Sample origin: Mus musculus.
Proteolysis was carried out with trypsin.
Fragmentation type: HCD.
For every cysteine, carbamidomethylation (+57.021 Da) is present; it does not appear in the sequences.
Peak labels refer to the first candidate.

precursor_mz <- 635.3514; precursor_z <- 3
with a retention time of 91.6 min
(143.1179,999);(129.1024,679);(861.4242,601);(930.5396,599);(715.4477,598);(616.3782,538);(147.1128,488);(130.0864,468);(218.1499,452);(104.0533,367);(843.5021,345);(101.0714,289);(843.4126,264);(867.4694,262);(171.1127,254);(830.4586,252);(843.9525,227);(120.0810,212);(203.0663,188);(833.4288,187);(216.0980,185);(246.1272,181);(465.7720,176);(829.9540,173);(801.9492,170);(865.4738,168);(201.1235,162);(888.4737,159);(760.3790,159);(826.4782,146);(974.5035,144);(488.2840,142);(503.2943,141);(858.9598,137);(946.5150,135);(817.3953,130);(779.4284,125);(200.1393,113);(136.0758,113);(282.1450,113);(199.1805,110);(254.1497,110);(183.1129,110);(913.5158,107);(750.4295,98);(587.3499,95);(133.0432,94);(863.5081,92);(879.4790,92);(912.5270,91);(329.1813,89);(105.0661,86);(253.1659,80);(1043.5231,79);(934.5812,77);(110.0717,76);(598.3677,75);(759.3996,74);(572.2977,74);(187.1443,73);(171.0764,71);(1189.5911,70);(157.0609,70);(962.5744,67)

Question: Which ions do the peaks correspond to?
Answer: y1 at 147.1128, y2 at 218.1499, y4 at 503.2943, y5 at 616.3782, y6 at 715.4477, y7 at 843.5021, y8 at 930.5396, y8²⁺ at 465.7720, y14²⁺ at 801.9492, y15²⁺ at 867.4694, b2 at 171.1127, b5 at 572.2977, b7 at 760.3790, b8 at 861.4242, b9 at 974.5035, b11 at 1189.5911, b14²⁺ at 779.4284, b15²⁺ at 843.9525, y1-H2O at 129.1024, y1-NH3 at 130.0864, y2-H2O at 200.1393, y2-NH3 at 201.1235, y3-H2O at 329.1813, y5-H2O at 598.3677, y7-NH3 at 826.4782, y8-H2O at 912.5270, y8-NH3 at 913.5158, y15-NH3²⁺ at 858.9598, b8-H2O at 843.4126, b10-H2O at 1043.5231, a2 at 143.1179, a8 at 833.4288, a9 at 946.5150, int. SQ at 216.0980, imm(Q) at 101.0714, imm(M) at 104.0533

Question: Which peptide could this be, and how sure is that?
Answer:
1. GLMNRTSTLSQVLREAK: 99%

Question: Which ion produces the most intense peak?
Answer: The peak at m/z 143.1179 comes from a2, that is, the first 2 residues (GL), charge 1+, minus CO.